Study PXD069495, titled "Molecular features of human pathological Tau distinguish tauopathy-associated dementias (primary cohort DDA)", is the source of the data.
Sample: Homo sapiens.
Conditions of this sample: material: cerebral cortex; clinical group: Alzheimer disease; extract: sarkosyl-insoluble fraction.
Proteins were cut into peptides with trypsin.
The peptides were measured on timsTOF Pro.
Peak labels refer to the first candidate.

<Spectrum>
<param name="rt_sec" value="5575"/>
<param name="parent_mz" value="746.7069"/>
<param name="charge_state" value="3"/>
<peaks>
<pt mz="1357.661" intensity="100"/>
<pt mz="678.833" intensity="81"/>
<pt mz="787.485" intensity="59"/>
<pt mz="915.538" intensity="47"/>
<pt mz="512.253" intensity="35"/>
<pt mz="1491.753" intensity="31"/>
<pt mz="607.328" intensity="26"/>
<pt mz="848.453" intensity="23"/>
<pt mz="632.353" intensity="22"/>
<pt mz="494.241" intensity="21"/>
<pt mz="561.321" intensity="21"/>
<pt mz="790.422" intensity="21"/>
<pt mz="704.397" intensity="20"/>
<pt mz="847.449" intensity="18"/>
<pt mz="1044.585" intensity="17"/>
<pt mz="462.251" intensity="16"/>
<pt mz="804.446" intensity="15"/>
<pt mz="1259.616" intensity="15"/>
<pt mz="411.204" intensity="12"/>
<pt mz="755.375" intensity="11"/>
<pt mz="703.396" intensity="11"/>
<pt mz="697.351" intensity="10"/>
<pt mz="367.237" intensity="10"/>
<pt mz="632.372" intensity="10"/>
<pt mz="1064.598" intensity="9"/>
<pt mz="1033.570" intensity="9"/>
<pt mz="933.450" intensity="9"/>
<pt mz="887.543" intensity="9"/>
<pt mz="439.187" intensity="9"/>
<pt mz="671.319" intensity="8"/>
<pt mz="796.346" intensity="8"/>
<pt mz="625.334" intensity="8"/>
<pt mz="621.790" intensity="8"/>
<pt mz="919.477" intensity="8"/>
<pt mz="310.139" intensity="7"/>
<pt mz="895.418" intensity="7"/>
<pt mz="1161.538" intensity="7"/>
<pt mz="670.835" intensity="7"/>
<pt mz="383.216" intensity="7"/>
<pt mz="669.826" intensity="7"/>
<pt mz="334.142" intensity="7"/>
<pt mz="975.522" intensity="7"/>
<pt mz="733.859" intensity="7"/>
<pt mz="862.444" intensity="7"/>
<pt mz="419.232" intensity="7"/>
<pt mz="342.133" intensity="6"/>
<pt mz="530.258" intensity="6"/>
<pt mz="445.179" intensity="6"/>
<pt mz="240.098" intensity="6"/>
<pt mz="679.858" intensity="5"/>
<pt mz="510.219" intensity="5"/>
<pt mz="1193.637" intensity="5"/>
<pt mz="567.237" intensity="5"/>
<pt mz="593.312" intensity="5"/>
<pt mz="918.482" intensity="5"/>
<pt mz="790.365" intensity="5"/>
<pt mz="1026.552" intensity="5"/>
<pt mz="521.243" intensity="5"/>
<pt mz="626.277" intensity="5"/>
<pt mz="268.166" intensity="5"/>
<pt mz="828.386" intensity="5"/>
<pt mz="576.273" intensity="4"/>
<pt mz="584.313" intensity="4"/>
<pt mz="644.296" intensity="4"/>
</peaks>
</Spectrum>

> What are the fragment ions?
462.25 → y3
561.32 → y4
632.35 → y5
703.40 → y6
790.42 → y7
847.45 → y8
918.48 → y9
1259.62 → y12
678.83 → y13^2+
411.20 → b3
512.25 → b4
625.33 → b5
621.79 → y12-NH3^2+
669.83 → y13-H2O^2+
733.86 → y14-H2O^2+
494.24 → b4-H2O
607.33 → b5-H2O
310.14 → int PPD
342.13 → int PDE
439.19 → int PPDE
510.22 → int PPDEA

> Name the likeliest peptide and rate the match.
{"(pyro)-QIWTLEQPPDEAGSAAVC(pam)LR": "secure"}

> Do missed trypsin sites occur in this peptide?
None were missed.

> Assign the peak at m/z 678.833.
The peak at m/z 678.833 is the ion y13^2+, which here means the last 13 residues (PPDEAGSAAVCLR), charge 2+.

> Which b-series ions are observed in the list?
b3, b4 and b5.

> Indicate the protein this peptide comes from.
Fascin (FSCN1, Q16658), residues 44 to 63.